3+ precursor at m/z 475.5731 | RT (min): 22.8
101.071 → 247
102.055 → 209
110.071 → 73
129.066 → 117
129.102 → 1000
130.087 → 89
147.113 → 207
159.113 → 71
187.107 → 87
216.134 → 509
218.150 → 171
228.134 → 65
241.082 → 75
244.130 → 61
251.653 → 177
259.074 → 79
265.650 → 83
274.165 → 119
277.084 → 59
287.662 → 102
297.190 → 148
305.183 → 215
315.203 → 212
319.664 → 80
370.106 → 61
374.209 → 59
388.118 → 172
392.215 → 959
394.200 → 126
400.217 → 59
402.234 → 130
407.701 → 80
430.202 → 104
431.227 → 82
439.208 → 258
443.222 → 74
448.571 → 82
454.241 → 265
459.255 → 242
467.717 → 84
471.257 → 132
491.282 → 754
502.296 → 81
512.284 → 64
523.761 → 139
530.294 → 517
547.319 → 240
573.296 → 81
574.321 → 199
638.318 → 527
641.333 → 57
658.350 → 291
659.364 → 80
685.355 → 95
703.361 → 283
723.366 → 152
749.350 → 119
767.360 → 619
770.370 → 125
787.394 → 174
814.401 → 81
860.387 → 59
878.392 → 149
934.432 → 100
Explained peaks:
ion	m/z
y1+	147.113
y2+	218.150
y3+	305.183
y4+	392.215
y5+	491.282
y6+	638.318
y6++	319.664
y7+	767.360
b2+	216.134
b3+	315.203
b4+	402.234
b5+	459.255
b6+	530.294
b6++	265.650
b7+	658.350
b8+	787.394
b8++	394.200
b9+	934.432
b9++	467.717
y1-H2O+	129.102
y1-NH3+	130.087
y6-CH4SO+	574.321
y6-CH4SO++	287.662
y7-CH4SO+	703.361
y7-H2O+	749.350
y8-NH3+	878.392
y8-H2O++	439.208
b3-H2O+	297.190
b6-H2O+	512.284
b7-NH3+	641.333
b8-NH3+	770.370
a6+	502.296
precursor-CH4SO+++	454.241
int(GA)	129.066
int(VS-CO)	159.113
int(VS)	187.107
int(VSG)	244.130
int(EM[Oxidation]-H2O)	259.074
int(EM[Oxidation])	277.084
imm(Q)	101.071
imm(E)	102.055
Sequence: SKVSGAQEM[Oxidation]VSSAK
Probability correct: 99%
Elemental formula: C57H101N17O23S; Calculated mass: 1423.6977 Da; Precursor error: -0.2 ppm; Share of listed intensity explained: 81%; Organism: Homo sapiens; Order not shown by the fragments: S1-K2

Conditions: Species sampled: Homo sapiens. Peptide fragmentation: HCD.